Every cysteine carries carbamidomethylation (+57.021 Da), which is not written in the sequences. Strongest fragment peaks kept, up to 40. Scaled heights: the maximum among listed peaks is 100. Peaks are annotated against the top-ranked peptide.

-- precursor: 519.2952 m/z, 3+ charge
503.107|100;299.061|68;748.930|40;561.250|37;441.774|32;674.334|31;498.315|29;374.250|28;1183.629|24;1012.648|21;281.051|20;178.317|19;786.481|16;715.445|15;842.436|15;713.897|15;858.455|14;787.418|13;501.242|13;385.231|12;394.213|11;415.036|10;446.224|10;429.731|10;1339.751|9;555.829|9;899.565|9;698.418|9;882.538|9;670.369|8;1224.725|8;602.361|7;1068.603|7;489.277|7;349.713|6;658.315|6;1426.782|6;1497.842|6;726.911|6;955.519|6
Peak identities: 446.224 y4, 561.250 y5 +D, 674.334 y6 +L, 787.418 y7 +L, 394.213 y7^2, 858.455 y8 +A, 429.731 y8^2, 658.315 z6, 842.436 z8 +AL, 955.519 z9 +I, 1068.603 z10 +I, 1183.629 z11 +D, 670.369 z12^2 +R, 726.911 z13^2 +L, 698.418 b6, 349.713 b6^2, 385.231 b7^2 +A, 882.538 b8 +L, 441.774 b8^2, 498.315 b9^2 +L, 555.829 b10^2 +D, 374.250 c3 +SLR, 489.277 c4 +D, 602.361 c5 +I, 715.445 c6 +I, 786.481 c7 +A, 899.565 c8 +L, 1012.648 c9 +L, 1224.725 c11 +DP, 1339.751 c12 +D, 1426.782 c13 +S, 713.897 c13^2
Sequence: SLRDIIALLDPDSK (0.99)
Calculated mass: 1554.8617 Da | Precursor mass error: +1.3 ppm | Share of listed intensity explained: 62% | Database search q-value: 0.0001 | Precursor neutral mass: 1554.864 Da | Order not fixed by the main ion series: none

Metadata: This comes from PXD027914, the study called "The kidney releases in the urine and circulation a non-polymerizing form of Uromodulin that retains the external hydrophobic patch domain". The sample: organism: Homo sapiens; method: Orbitrap Fusion Lumos, trypsin digest, EThcD. Cleaved with trypsin. Acquired with EThcD fragmentation.